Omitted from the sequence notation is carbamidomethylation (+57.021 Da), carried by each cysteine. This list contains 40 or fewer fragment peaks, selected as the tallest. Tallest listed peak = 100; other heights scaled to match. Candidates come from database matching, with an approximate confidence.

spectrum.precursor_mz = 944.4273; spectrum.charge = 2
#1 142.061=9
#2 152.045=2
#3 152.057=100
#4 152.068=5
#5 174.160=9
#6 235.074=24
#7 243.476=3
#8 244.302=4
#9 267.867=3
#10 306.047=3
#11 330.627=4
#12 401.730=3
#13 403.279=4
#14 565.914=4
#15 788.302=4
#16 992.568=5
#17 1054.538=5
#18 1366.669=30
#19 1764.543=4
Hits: {"M(ox)SASEPNTCIFLSDTAK": "low, 60%"}
Measured neutral mass: 1886.840 Da
Fragment annotation: 1366.669 = y12; 235.074 = b2; 1054.538 = y9

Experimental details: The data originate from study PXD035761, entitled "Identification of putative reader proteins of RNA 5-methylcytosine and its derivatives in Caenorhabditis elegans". This sample is of Caenorhabditis elegans origin. The sample: material: whole worm lysate, RNA bait pulldown; time: gravid adult; medium: NGM plates with E. coli HB101. The proteins underwent trypsin digestion. The mass spectrometer used for acquisition was Q Exactive. Where isotope peaks gave a fragment's charge, it was converted to its singly charged m/z.